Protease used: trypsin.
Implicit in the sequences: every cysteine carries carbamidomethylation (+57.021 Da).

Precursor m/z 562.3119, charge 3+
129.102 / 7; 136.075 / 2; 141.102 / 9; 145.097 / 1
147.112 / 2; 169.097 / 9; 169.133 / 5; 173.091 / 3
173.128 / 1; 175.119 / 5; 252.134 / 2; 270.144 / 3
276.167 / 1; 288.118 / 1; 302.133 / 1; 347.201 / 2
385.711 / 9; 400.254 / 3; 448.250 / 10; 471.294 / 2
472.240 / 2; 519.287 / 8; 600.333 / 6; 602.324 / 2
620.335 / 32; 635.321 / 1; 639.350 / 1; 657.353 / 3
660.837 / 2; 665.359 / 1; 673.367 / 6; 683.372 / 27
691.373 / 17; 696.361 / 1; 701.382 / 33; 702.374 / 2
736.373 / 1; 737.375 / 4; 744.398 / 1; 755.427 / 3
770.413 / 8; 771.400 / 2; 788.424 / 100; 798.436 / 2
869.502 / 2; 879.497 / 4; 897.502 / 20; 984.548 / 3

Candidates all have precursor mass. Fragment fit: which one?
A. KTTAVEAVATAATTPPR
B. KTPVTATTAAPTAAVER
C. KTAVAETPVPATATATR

Answer: C (KTAVAETPVPATATATR). Matched b and y fragment ions: 3 for A, 1 for B and 15 for C.

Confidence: 0.99
Interpreted peaks: int(PA-CO) = 141.102, int(TA-CO) = 145.097, int(PA) = 169.097, int(TA) = 173.091, y1 = 175.119, int(PAT-H2O) = 252.134, int(PAT) = 270.144, y2 = 276.167, int(AET) = 302.133, y3 = 347.201, y8-H2O++ = 385.711, b4 = 400.254, y4 = 448.250, b5 = 471.294, y5 = 519.287, b6 = 600.333, y6-H2O = 602.324, y6 = 620.335, y7-H2O = 673.367, b7-H2O = 683.372, y7 = 691.373, b7 = 701.382, y8-H2O = 770.413, y8-NH3 = 771.400, y8 = 788.424, b8 = 798.436, a9 = 869.502, b9-H2O = 879.497, b9 = 897.502, y10 = 984.548